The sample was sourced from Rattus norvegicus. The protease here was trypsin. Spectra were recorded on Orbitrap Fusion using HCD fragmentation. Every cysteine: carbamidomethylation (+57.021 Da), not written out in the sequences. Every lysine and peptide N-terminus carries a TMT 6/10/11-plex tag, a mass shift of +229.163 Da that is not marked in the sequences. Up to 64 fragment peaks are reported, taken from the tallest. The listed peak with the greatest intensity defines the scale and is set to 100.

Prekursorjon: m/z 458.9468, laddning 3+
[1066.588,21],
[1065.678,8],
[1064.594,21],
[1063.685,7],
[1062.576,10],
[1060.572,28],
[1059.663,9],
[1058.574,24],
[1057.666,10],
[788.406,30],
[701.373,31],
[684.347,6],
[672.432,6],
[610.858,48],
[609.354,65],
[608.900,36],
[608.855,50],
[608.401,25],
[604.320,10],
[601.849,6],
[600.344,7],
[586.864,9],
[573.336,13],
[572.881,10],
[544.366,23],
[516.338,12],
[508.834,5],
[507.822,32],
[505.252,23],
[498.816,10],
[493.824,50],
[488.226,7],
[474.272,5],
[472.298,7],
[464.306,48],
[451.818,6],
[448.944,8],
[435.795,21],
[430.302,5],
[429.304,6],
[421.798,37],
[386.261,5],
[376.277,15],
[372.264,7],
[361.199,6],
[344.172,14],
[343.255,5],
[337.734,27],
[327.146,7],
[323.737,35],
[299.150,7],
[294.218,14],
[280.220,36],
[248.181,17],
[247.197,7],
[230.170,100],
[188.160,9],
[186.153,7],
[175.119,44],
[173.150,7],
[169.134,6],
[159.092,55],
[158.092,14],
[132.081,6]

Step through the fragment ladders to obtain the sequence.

Precursor m/z 458.9468, charge 3+, neutral mass 1373.819 Da.

For the y series, read from the C-terminus and start from water plus a proton (19.018):
y1 175.119: +156.101 = R
y2 361.199: +186.080 = W
y4 505.252: +144.053 = a gap that may be G + S (this step gives no order)
y5 604.320: +99.068 = V
y6 701.373: +97.053 = P
y7 788.406: +87.033 = S
MH+ exceeds the last y ion by 586.42, corresponding to K(+229.16) with the terminal +229.16

Result: KSPV<144.053>WR, incomplete where a mass is shown.

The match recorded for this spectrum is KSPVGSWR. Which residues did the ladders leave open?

144.053 = GS (calculated 144.053)
Its calculated mass is 1373.819 Da, and the precursor gives 1373.819.

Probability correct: 99%
Annotated peaks:
158.092  y1-NH3
159.092  imm. W
175.119  y1
230.170  tag ion
294.218  b1 2+
337.734  b2 2+
344.172  y2-NH3
361.199  y2
386.261  b3 2+
435.795  b4 2+
464.306  b5 2+
488.226  y4-NH3
498.816  b6-H2O 2+
505.252  y4
507.822  b6 2+
604.320  y5
684.347  y6-NH3
701.373  y6
788.406  y7